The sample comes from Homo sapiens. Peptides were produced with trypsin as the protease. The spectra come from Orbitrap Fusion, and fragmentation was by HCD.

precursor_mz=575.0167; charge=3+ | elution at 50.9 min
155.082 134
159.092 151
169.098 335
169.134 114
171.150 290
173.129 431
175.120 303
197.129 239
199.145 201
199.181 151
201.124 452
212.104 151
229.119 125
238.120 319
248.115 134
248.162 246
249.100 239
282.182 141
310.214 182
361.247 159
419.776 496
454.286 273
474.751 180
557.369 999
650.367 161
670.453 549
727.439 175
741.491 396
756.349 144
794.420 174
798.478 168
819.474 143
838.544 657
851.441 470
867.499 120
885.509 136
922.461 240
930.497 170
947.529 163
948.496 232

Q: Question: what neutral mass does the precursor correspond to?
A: Multiplying (m/z − 1.00728) by 3 gives a neutral mass of 1722.028 Da.

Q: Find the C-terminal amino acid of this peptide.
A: Lysine, K.

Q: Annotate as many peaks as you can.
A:
169.10	internal PA
169.13	internal PV-CO
171.15	a2
197.13	internal PV
199.15	b2
248.16	y2
282.18	internal PAL
310.21	internal LPV
361.25	y3
419.78	y8²⁺
454.29	y9-H2O²⁺
557.37	y5
670.45	y6
727.44	b7
741.49	y7
798.48	b8
838.54	y8
867.50	b9-H2O
885.51	b9

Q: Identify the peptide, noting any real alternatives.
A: VVIKSEAASPALPVITK, 0.99